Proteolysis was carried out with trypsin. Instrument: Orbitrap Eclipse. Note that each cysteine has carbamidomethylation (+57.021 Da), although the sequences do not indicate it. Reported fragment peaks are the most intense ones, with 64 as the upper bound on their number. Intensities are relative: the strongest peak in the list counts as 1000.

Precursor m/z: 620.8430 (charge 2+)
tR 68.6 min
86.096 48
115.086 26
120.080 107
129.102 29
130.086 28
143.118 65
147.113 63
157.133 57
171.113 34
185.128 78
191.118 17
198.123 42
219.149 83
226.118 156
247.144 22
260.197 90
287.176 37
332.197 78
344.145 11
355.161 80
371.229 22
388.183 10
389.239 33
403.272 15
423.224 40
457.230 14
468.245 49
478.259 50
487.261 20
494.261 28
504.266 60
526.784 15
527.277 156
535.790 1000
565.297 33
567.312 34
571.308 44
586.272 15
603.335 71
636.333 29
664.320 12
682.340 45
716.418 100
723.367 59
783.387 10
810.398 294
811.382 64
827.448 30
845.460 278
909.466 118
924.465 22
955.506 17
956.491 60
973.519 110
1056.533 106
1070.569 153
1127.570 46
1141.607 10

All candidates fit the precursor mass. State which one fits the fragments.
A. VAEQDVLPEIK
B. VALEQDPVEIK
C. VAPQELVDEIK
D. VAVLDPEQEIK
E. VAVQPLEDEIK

It is C, VAPQELVDEIK. Matching the b and y ions to the spectrum gives 8 for A, 8 for B, 14 for C, 8 for D and 9 for E.

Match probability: 0.99
Peak assignments: 147.113 [y1], 260.197 [y2], 389.239 [y3], 504.266 [y4], 603.335 [y5], 716.418 [y6], 845.460 [y7], 973.519 [y8], 487.261 [y8^2], 1070.569 [y9], 535.790 [y9^2], 1141.607 [y10], 571.308 [y10^2], 171.113 [b2], 129.102 [y1-H2O], 130.086 [y1-NH3], 371.229 [y3-H2O], 827.448 [y7-H2O], 955.506 [y8-H2O], 956.491 [y8-NH3], 478.259 [y8-H2O^2], 526.784 [y9-H2O^2], 527.277 [y9-NH3^2], 143.118 [a2], 198.123 [internal PQ-CO], 226.118 [internal PQ], 344.145 [internal VDE], 355.161 [internal PQE], 457.230 [internal ELVD], 468.245 [internal PQEL], 567.312 [internal PQELV], 682.340 [internal PQELVD], 86.096 [immonium L/I]
Likely also present: IAFVSSAAAFEK, charge 2, m/z 620.83; its peaks: 185.128 [b2], 332.197 [b3], 423.224 [y3], 494.261 [y4], 565.297 [y5], 636.333 [y6], 723.367 [y7], 810.398 [y8], 909.466 [y9], 1056.533 [y10], 1127.570 [y11]